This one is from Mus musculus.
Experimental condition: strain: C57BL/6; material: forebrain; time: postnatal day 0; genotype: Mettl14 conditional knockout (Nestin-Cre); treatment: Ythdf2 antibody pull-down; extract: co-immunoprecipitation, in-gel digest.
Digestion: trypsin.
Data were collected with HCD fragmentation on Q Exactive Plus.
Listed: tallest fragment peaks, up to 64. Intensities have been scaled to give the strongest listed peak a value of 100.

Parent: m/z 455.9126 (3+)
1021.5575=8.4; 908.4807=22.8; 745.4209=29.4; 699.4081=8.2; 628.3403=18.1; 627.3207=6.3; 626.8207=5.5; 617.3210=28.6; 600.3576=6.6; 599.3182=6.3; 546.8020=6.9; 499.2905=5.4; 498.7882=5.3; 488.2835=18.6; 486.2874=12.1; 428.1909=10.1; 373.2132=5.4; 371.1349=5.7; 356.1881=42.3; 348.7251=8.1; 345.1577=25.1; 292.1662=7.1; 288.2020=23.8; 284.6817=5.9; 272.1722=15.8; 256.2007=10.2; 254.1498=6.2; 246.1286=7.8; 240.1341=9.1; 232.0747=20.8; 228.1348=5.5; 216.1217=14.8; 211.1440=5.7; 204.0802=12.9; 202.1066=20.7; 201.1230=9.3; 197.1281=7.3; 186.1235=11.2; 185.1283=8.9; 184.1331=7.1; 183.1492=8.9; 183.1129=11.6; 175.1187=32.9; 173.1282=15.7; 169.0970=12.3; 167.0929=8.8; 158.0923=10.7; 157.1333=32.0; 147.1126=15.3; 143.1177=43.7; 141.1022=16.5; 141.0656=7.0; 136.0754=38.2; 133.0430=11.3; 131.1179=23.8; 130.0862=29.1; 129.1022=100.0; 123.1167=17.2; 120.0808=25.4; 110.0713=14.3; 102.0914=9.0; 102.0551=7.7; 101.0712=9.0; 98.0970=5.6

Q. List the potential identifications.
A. LC[Carbamidomethyl]ALYKEAELR
Confidence: 0.99
Also possible: none

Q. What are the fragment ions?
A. 136.0754 imm. Y; 175.1187 y1; 745.4209 y6; 617.3210 y5; 345.1577 b3; 288.2020 y2; 908.4807 y7; 488.2835 y4; 133.0430 imm. C(cam); 158.0923 y1-17; 1021.5575 y8; 246.1286 a2; 102.0551 imm. E; 546.8020 y9^2+; 627.3207 y10^2+ isotope; 599.3182 y5-18; 626.8207 y10^2+; 373.2132 y6^2+

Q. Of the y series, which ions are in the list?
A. y1, y2, y4, y5, y6, y7, y8, y9 and y10.

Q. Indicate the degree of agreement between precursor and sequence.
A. The calculated m/z equals 455.9114; accordingly, the error equals +2.7 ppm.

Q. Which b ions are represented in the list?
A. b3.